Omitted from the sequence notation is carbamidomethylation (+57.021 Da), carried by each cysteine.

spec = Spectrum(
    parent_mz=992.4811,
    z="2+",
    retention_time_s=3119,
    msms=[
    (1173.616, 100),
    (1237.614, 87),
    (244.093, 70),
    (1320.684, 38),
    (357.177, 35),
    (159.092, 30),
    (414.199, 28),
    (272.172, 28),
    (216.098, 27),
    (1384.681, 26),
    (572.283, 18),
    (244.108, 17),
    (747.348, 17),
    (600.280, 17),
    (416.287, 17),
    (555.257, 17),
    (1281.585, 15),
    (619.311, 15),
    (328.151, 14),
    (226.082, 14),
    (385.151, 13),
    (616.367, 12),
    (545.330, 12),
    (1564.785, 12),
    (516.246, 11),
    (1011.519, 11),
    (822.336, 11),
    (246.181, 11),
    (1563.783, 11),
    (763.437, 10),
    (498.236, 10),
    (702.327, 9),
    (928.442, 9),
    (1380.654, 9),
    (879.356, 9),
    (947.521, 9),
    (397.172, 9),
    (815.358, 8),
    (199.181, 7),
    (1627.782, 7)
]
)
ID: NELGWFPETM(+15.99)FAEGIVK - confident, 99%
Mass error: +1.4 ppm | Explained intensity: 81% | Bond coverage: 11 of 16 | Measured neutral mass: 1982.948 Da
Matched peaks:
mz,ion
159.09,immonium W
216.10,a2
226.08,b2-H2O
244.09,b2
244.11,int GW
246.18,y2
328.15,int PET
357.18,b3
397.17,b4-NH3
414.20,b4
416.29,y4
545.33,y5
572.28,a5
600.28,b5
616.37,y6
619.31,y11^2
747.35,b6
763.44,y7
947.52,y9-CH4SO
1011.52,y9
1173.62,y11-CH4SO
1237.61,y11
1320.68,y12-CH4SO
1384.68,y12
1563.78,y14-CH4SO
1564.79,y14-CH4SO isotope
1627.78,y14

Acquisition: Material from Prevotella intermedia ATCC 25611 = DSM 20706 was analysed. Conditions of this sample: strain: ATCC 25611. The enzyme used for digestion was trypsin. MS2 spectra: HCD, acquired on Orbitrap Fusion Lumos.